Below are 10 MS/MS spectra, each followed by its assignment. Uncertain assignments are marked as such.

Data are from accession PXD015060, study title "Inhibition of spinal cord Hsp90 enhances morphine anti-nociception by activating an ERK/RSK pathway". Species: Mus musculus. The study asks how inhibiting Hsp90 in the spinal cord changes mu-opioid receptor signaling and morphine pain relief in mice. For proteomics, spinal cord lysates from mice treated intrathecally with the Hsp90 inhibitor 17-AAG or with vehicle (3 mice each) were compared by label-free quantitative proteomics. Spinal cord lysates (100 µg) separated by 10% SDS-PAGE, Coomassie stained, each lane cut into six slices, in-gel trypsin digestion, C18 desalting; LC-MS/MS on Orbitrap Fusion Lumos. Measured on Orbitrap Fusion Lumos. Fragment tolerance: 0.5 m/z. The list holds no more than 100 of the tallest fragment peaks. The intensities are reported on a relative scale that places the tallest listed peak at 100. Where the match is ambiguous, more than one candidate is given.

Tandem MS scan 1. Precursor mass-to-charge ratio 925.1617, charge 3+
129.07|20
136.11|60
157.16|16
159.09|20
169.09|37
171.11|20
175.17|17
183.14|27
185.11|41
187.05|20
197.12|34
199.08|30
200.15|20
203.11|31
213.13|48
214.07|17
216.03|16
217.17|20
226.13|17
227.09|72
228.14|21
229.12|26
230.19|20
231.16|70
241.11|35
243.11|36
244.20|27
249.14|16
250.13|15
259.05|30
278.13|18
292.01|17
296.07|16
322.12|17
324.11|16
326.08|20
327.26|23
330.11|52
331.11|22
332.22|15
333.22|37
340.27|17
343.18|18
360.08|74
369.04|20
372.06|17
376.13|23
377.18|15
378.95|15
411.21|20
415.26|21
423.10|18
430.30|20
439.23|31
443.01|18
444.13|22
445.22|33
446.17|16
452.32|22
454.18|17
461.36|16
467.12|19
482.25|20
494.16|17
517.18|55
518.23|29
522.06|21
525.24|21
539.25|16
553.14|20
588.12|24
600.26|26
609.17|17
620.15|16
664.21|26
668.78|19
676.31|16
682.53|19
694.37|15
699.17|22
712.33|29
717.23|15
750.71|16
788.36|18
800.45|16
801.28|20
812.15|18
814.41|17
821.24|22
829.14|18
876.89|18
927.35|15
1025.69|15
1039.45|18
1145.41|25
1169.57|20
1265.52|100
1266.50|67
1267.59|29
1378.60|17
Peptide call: no confident match

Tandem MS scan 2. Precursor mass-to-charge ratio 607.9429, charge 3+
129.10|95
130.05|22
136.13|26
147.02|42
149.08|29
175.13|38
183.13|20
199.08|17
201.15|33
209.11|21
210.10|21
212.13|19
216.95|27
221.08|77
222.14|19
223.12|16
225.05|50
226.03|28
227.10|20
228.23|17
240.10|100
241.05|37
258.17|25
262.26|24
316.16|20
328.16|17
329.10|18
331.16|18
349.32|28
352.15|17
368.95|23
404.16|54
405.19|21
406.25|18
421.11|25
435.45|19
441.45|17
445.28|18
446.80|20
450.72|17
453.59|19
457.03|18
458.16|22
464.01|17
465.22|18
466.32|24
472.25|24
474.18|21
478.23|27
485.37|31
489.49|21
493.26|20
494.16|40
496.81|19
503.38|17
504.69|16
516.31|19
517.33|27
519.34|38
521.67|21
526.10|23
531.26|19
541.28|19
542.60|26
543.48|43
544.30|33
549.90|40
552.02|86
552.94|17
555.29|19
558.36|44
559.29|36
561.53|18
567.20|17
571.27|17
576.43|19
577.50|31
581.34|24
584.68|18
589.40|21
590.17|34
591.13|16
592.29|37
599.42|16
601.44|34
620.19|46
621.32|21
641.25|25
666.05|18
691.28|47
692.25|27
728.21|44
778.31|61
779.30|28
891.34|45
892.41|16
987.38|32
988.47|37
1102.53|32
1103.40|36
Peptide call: RDGSSTNDPY(ph)VAFRR selected as M+1
Reliability: unlikely
Could also be: RDGSS(ph)TNDPYVAFRR selected as M+1 (unlikely); RDGS(ph)STNDPYVAFRR selected as M+1 (unlikely); RDGSST(ph)NDPYVAFRR selected as M+1 (unlikely)
The doubt is over which residue is modified.
Taxon: Mus musculus
Assigned peaks (first sequence): 129.10 a1; 175.13 y1; 329.10 b3; 331.16 y2; 478.23 y3; 503.38 b5; 531.26 y4-H2O; 552.02 y8++; 891.34 y6; 892.41 y6 iso1; 988.47 y7; 1103.40 y8

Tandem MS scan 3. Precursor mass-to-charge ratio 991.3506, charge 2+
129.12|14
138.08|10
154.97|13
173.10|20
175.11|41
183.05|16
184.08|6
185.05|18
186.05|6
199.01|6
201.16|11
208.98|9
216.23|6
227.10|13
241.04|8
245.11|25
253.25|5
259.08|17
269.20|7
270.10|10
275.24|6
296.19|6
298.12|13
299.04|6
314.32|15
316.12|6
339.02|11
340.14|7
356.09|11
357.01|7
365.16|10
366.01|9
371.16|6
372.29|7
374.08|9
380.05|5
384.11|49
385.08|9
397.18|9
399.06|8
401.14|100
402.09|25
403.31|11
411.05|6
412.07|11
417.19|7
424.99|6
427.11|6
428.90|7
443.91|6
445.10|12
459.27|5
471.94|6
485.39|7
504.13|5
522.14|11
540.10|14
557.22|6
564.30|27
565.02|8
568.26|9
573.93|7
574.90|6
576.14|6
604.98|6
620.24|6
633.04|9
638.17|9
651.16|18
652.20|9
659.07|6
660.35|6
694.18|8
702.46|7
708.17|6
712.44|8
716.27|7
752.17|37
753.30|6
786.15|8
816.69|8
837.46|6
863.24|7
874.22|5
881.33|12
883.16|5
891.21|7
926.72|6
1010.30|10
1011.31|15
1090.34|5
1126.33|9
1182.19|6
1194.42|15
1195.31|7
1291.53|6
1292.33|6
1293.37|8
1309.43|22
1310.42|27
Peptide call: none found

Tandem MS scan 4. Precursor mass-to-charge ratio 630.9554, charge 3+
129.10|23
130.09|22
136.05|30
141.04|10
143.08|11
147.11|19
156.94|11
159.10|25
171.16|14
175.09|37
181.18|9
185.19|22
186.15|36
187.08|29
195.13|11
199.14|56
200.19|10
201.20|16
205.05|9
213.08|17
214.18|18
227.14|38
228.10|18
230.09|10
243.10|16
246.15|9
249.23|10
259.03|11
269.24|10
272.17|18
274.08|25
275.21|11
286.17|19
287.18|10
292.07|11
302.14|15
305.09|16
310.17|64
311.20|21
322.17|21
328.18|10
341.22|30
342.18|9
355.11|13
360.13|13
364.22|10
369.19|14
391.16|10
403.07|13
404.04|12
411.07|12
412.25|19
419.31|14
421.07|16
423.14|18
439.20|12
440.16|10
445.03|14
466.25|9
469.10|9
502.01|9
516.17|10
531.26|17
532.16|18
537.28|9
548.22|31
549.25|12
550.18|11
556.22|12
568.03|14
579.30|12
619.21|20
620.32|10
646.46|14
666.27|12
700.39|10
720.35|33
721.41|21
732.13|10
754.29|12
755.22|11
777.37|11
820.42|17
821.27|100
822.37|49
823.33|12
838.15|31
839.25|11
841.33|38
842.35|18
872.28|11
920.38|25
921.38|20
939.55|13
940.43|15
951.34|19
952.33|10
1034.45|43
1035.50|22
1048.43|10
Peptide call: unknown

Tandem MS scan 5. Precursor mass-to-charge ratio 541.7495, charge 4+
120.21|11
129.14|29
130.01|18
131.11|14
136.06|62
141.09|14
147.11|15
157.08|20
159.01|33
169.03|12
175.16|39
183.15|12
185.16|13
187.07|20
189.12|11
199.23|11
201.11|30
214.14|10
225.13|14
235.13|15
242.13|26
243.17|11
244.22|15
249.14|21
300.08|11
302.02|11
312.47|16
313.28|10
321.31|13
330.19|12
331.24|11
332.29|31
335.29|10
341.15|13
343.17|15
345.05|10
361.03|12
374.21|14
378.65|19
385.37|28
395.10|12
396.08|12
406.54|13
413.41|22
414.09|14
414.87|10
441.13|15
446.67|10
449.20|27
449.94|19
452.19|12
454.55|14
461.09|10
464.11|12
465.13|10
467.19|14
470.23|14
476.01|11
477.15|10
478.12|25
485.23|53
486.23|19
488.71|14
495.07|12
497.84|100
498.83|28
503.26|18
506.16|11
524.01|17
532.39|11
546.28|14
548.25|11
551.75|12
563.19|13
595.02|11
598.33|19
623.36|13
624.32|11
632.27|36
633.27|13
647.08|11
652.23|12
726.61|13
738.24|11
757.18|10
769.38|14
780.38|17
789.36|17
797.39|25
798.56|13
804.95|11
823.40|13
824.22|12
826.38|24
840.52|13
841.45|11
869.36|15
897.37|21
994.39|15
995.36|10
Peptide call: (ac)-KVMKDT(ph)IGPCATEAVAIS(ph)K
Reliability: possible
Could also be: SSRTSSSDEEEEKEEIPPK (unlikely); (ac)-KVMKDT(ph)IGPCAT(ph)EAVAISK (unlikely)
Assigned peaks (first sequence): 136.06 b2++; 147.11 y1; 332.29 b9-H3PO4+++; 413.41 b6++; 485.23 y9++; 497.84 b9-H3PO4++; 598.33 b10++; 632.27 y17+++; 797.39 y7; 798.56 y7 iso1; 840.52 b7-H3PO4; 869.36 b16++

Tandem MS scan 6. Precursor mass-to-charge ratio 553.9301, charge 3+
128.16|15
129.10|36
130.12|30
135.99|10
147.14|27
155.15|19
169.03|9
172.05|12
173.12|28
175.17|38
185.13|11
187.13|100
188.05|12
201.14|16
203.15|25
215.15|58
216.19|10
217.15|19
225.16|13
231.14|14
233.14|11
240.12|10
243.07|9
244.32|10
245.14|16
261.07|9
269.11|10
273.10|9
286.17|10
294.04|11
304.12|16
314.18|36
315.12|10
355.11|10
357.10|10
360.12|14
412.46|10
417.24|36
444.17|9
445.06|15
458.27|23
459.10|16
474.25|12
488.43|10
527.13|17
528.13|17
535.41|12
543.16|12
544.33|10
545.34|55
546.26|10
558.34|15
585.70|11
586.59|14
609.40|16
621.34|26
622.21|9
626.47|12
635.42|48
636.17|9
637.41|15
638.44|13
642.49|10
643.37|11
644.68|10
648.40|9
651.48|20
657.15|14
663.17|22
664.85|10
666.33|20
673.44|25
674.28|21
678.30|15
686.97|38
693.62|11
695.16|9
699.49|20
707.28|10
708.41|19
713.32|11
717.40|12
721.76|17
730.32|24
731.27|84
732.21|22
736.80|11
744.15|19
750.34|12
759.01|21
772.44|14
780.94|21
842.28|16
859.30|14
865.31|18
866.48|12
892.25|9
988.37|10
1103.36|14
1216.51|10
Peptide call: unknown

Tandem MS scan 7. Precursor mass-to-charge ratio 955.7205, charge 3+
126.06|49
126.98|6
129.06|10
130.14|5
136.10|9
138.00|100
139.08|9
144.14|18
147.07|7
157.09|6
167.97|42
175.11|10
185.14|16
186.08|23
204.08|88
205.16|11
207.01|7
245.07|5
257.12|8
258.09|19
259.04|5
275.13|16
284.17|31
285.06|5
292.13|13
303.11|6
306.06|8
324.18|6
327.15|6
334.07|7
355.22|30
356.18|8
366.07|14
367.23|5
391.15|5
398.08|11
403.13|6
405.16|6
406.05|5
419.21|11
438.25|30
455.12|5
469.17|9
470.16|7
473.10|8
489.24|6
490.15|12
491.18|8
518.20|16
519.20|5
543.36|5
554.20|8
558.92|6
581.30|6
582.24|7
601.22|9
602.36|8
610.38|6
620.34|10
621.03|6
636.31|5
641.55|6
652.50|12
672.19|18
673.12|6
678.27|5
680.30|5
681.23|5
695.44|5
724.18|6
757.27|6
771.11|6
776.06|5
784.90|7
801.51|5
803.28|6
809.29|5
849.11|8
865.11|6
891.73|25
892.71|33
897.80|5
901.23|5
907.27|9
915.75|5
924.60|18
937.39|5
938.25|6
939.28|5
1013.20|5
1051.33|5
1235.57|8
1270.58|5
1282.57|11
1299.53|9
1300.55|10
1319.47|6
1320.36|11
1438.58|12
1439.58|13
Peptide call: no confident match

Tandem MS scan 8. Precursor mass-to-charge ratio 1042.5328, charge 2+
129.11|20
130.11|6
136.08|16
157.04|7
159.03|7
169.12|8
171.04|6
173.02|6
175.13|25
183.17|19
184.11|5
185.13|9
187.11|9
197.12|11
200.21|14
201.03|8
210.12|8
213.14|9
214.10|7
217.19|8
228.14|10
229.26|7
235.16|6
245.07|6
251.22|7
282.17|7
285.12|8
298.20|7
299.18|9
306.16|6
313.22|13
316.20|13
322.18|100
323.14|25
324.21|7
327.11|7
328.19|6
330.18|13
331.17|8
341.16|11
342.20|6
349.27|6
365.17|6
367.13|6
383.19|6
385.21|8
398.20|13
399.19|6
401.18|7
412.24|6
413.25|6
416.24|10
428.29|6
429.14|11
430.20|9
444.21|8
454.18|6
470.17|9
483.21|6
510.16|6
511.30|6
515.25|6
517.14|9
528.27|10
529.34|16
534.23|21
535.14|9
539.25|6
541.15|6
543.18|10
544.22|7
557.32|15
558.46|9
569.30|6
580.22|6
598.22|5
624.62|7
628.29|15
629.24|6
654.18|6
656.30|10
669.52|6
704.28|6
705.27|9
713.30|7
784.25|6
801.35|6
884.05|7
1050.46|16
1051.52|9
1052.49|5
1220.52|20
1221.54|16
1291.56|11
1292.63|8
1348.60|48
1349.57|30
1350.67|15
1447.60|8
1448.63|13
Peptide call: KVICLVGAGISTS(ph)AGIPDFR
Reliability: possible
Could also be: KVICLVGAGIS(ph)TSAGIPDFR (unlikely); KVICLVGAGIST(ph)SAGIPDFR (unlikely)
The doubt is over which residue is modified.
Taxon: Mus musculus
Assigned peaks (first sequence): 157.04 y1-H2O; 175.13 y1; 200.21 a2; 210.12 b2-H2O; 228.14 b2; 313.22 a3; 322.18 y2; 341.16 b3; 416.24 a4; 444.21 b4; 517.14 y4-NH3 or y10-H3PO4++; 529.34 a5; 534.23 y4; 535.14 y4 iso1; 539.25 b5-H2O; 557.32 b5; 628.29 a6; 656.30 b6; 704.28 y6; 713.30 b7; 1291.56 b13-H2O

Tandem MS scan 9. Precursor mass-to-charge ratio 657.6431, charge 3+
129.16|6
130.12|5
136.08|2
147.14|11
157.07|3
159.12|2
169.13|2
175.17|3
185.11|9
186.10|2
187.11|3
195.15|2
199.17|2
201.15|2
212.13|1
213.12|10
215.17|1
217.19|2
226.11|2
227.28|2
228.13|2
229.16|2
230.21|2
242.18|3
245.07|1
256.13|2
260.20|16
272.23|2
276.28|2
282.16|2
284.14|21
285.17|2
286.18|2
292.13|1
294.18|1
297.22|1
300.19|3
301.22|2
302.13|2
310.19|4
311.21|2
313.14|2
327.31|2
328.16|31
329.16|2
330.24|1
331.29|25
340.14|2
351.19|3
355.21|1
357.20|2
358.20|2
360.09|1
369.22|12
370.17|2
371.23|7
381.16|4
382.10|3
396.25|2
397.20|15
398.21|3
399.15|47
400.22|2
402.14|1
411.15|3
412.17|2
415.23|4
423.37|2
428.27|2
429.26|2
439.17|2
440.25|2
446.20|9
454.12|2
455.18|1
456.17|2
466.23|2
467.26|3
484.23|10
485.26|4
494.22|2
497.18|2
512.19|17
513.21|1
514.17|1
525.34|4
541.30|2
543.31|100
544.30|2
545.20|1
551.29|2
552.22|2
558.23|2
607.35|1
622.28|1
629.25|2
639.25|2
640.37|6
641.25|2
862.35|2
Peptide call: (ac)-KLIDEY(ph)DSTKSGLDHK
Reliability: unlikely
Could also be: (ac)-KLIDEYDS(ph)TKSGLDHK (unlikely); (ac)-KLIDEYDST(ph)KSGLDHK (unlikely)
The doubt is over which residue is modified.
Assigned peaks (first sequence): 147.14 y1; 256.13 a2; 284.14 y2 or b2; 369.22 a3; 381.16 y3-H2O; 397.20 b3; 398.21 b3 iso1; 399.15 y3; 400.22 y3 iso1; 484.23 a4; 512.19 y4; 513.21 y4 iso1; 543.31 b8++; 552.22 y5-NH3

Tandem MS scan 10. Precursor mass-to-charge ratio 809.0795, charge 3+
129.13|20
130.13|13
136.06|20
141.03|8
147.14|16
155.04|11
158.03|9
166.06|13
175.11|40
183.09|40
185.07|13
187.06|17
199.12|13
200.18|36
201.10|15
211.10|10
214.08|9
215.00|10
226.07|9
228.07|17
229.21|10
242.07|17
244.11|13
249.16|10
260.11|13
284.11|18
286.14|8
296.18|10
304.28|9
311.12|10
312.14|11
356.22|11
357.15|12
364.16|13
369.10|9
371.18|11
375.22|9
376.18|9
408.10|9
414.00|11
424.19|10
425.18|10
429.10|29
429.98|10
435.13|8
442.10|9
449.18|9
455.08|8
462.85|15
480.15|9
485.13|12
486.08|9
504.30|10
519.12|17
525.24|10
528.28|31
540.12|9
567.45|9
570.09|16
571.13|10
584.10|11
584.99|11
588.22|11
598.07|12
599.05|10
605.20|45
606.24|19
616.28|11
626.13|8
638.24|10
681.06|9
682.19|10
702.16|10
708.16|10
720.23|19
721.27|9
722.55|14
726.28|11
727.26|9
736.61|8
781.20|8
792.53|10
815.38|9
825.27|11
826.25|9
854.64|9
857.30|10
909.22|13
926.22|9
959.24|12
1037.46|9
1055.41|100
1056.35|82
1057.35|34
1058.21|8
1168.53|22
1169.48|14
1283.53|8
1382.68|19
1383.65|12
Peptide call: LKENINCQLSNSSS(ph)TKPGALLK
Reliability: possible
Could also be: LKENINCQLSNSSST(ph)KPGALLK (unlikely); LKENINCQLSNSS(ph)STKPGALLK (unlikely); LKENINCQLSNS(ph)SSTKPGALLK (unlikely)
The doubt is over which residue is modified.
Taxon: Mus musculus
Assigned peaks (first sequence): 147.14 y1; 214.08 a2; 242.07 b2 or y2-H2O; 260.11 y2; 371.18 b3; 408.10 b7++; 485.13 b4; 584.99 y11++; 726.28 y7; 815.38 b7; 857.30 y16++; 1168.53 y11; 1169.48 y11 iso1